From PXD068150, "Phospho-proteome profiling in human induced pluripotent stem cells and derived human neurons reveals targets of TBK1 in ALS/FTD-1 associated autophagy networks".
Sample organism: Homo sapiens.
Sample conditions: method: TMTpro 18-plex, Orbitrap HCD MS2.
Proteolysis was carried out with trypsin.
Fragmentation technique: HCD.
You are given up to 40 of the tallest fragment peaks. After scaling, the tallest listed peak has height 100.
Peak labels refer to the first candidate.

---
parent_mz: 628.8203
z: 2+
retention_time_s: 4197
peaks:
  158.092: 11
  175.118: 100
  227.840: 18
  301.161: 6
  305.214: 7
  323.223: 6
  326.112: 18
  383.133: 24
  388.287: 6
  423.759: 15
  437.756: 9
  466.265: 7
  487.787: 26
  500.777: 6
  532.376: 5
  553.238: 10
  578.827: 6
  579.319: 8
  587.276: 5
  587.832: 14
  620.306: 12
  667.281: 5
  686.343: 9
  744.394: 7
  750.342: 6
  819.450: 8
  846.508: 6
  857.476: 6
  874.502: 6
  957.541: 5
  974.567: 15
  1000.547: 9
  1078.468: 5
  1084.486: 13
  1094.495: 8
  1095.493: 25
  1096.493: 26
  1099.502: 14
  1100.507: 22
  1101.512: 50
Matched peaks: 158.092 [y1-NH3], 175.118 [y1], 305.214 [tag ion], 326.112 [y2], 383.133 [y3], 437.756 [b5++], 466.265 [b6++], 553.238 [y5], 620.306 [prec-NH3++], 667.281 [y6], 744.394 [b4-NH3], 846.508 [a5], 857.476 [b5-NH3], 874.502 [b5]
Assignment: (+304.21)-RENGIGC(+47.98)R
Match confidence: fairly high, 90%
Molecular formula: C42[13C]7H86N16[15N]2O18S
Calculated monoisotopic mass: 1255.6264 Da
Bond coverage: 5 of 7
Organism: Homo sapiens
Measured neutral mass: 1255.626 Da
Stretches of unproven order: R1-E2, G4-I5